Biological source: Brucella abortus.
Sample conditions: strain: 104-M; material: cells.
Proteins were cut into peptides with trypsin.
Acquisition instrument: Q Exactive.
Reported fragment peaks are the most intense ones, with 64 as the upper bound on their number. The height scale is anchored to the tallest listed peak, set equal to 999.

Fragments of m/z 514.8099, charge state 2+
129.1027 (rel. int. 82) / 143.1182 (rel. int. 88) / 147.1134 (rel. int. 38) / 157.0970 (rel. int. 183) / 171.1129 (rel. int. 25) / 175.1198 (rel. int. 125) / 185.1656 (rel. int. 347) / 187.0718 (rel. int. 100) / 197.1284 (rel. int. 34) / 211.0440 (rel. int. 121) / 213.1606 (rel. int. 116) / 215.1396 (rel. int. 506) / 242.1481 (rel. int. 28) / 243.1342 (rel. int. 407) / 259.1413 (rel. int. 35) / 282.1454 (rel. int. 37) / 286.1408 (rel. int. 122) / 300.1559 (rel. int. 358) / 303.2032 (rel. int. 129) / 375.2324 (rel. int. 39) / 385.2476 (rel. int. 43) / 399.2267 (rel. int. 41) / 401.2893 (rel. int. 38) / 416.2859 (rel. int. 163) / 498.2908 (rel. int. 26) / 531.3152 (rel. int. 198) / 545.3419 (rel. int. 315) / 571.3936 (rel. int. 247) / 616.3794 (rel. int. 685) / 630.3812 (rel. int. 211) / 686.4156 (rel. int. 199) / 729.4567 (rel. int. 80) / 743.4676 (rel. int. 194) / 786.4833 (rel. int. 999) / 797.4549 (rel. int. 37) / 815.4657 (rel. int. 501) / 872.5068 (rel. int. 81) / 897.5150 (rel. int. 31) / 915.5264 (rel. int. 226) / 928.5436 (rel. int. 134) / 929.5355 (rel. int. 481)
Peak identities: {"175.1198": "y1 +R", "375.2324": "y3 +VT", "545.3419": "y5 +GI", "616.3794": "y6 +A", "729.4567": "y7 +I", "786.4833": "y8 +G", "915.5264": "y9 +E", "243.1342": "b2 +LE", "300.1559": "b3 +G", "259.1413": "y2-NH3", "897.5150": "y9-H2O", "282.1454": "b3-H2O", "215.1396": "a2", "143.1182": "internal GI-CO", "171.1129": "internal GI", "185.1656": "internal IV-CO", "187.0718": "internal EG", "213.1606": "internal IV", "242.1481": "internal GIA"}
Interpretation: LEGIAGIVTR (very strong, 99%)
Modifications: none; Chemical formula: C45H81N13O14; Precursor error: +2.6 ppm; Intensity explained: 58%; Source protein: Oxidoreductase, short chain dehydrogenase/reductase family (BruAb1_0238, Q57FD9); Location: 47-56; Neutral mass: 1027.605 Da; Residues the ladder does not order: G6-I7, V8-T9